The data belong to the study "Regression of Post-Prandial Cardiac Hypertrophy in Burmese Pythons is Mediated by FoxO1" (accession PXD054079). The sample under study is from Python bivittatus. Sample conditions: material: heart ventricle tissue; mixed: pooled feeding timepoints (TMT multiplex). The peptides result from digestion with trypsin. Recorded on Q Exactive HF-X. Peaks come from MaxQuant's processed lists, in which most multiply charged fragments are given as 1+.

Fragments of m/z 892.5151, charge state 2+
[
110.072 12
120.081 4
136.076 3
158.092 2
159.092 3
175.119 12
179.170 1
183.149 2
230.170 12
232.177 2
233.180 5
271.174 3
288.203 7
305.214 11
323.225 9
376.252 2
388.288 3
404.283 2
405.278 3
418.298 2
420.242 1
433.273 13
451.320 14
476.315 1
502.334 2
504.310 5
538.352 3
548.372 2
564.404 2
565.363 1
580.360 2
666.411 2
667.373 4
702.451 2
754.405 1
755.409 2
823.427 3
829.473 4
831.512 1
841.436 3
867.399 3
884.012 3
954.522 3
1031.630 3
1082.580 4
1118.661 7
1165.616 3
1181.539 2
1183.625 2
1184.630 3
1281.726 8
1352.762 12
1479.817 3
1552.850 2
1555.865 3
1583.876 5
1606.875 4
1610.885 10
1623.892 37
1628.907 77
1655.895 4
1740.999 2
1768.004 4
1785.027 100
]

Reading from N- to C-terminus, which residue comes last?
Arginine, symbol R.

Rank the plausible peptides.
1) [TMTpro]-QAYSSLQTVTLLR | 99%

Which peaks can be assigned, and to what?
y1 175.119, y2 288.203, y4 502.334, y6 702.451, b1 433.273, b2 504.310, b3 667.373, b4 754.405, b5 841.436, b6 954.522, b7 1082.580, b8 1183.625, y1-NH3 158.092, y2-NH3 271.174, b5-H2O 823.427, b8-H2O 1165.616, a1 405.278, a2 476.315, imm Y 136.076, whole tag 305.214

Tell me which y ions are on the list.
y1, y2, y4 and y6.

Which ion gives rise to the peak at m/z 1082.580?
m/z 1082.580 is due to b7, that is, the first 7 residues (QAYSSLQ), charge 1+.